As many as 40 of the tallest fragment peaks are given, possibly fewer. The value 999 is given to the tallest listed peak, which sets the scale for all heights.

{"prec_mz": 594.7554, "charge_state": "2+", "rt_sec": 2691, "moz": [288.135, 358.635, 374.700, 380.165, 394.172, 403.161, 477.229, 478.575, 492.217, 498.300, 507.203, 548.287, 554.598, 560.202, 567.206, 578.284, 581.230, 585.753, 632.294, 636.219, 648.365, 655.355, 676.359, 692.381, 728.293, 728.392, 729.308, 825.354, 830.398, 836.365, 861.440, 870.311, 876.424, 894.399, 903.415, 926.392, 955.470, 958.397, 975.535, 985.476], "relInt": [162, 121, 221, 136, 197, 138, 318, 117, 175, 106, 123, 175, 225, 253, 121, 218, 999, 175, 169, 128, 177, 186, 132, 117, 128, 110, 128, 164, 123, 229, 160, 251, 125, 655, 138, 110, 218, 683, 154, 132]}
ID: MVTEFGM(+15.99)SDR
Estimated probability: 0.90
Formula: C48H77N13O18S2
Precursor mass error: +1.0 ppm
Bond coverage: 3 of 9
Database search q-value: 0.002
Organism: Schizosaccharomyces pombe
Order taken from the database: M1-V2, T3-E4, G6-R10
Marked peaks:
* 581.230 = y5
* 585.753 = precursor-H2O++
* 728.293 = y6
* 894.399 = y8-CH4SO
* 958.397 = y8

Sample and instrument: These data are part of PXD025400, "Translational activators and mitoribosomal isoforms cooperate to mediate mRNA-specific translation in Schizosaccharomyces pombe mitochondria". The sample comes from Schizosaccharomyces pombe 927. The proteins had been digested by trypsin. The spectra were recorded on timsTOF Pro.